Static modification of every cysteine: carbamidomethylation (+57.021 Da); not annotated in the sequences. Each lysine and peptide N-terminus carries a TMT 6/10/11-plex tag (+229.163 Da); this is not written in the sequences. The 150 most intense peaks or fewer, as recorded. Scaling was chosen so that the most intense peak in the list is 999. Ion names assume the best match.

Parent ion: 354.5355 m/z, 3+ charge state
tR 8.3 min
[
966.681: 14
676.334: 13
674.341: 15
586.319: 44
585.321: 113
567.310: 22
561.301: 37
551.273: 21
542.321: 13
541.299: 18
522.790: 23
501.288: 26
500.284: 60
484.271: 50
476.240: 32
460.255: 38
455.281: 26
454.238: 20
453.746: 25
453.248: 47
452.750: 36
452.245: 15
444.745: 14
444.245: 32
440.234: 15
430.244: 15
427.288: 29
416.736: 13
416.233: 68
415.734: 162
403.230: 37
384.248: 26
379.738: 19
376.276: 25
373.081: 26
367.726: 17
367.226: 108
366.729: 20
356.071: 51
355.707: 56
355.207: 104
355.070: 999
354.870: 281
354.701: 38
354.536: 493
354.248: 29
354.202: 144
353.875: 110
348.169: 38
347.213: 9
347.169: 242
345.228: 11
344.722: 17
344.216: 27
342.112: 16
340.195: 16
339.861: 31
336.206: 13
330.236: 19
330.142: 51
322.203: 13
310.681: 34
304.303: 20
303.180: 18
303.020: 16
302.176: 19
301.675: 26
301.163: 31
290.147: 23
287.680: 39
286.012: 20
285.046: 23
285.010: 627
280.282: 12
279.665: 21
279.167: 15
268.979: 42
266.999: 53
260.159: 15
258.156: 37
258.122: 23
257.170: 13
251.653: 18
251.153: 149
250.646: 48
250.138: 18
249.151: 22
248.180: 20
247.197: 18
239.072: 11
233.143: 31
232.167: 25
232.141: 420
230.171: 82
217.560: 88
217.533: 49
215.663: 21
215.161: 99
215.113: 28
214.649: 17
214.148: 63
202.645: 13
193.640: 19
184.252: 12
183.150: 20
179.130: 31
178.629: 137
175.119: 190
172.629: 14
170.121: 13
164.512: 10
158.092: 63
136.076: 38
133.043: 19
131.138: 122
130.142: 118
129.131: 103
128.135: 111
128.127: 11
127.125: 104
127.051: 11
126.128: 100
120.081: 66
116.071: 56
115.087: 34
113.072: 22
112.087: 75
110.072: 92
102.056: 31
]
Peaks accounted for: 175.119 [y1], 232.141 [y2], 347.169 [y3], 460.255 [y4], 561.301 [y5], 676.334 [y6], 193.640 [b1++], 251.153 [b2++], 301.675 [b3++], 415.734 [b5++], 444.245 [b6++], 158.092 [y1-NH3], 215.113 [y2-NH3], 330.142 [y3-NH3], 484.271 [b2-NH3], 585.321 [b3-NH3], 354.536 [precursor+++], 112.087 [imm. R-NH3], 230.171 [whole tag], 126.128 [tag reporter], 127.125 [tag reporter], 128.127 [tag reporter], 128.135 [tag reporter], 129.131 [tag reporter], 130.142 [tag reporter], 131.138 [tag reporter], 233.143 [y2 isotope], 251.653 [b2++ isotope], 302.176 [b3++ isotope], 348.169 [y3 isotope], 354.870 [precursor+++ isotope], 355.207 [precursor+++ 2nd isotope], 416.233 [b5++ isotope], 416.736 [b5++ 2nd isotope], 444.745 [b6++ isotope], 586.319 [b3-NH3 isotope]
Peptide: RDTIN(+0.98)GR
Probability: 0.99
Modified residues: deamidation on N5 | Chemical formula: C40[13C]4H77N14[15N]O15 | Calculated mass: 1060.5828 Da | Error: +1.7 ppm | Matched intensity: 44% | Bonds covered: 6 of 6 | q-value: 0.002

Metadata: This sample is of Rattus norvegicus origin. The sample: material: adenohypophysis; multiplexed conditions: negative control and GnRH (gonadorelin) treated. The digestion used trypsin. Which instrument and fragmentation? Q Exactive HF and HCD.